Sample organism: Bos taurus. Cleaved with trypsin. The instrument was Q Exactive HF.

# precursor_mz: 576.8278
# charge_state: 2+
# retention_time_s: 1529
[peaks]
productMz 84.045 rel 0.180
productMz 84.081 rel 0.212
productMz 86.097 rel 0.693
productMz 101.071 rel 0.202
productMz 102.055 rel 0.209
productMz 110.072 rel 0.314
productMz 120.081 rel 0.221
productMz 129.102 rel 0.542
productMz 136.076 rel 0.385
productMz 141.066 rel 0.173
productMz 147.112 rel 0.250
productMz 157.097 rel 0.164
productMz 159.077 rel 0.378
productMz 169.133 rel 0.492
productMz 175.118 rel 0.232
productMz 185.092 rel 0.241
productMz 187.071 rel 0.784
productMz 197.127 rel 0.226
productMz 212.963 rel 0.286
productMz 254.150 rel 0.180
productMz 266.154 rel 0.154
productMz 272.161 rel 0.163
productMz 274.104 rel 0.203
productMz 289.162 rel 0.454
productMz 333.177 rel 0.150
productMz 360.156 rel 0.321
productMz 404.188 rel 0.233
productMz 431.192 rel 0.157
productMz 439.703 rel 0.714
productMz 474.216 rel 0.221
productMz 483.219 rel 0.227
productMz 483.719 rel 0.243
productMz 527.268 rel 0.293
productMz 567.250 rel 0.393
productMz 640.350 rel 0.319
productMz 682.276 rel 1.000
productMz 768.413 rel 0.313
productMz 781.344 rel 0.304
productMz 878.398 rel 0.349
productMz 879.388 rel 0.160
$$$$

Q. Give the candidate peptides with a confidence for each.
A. {"LGTLQLTHNR": "99%"}

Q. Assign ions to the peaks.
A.
84.045 imm Q-NH3
86.097 imm L/I
101.071 imm Q
110.072 imm H
175.118 y_1
254.150 b_3-H2O
272.161 b_3
289.162 y_2
527.268 y_4
640.350 y_5
768.413 y_6
Probable second peptide in the scan: GESPVDYDGGR, 2+, precursor 576.25. Ions: b_2 187.071, b_3 274.104, y_4 404.188, y_5 567.250, y_6 682.276, y_7 781.344, y_8 878.398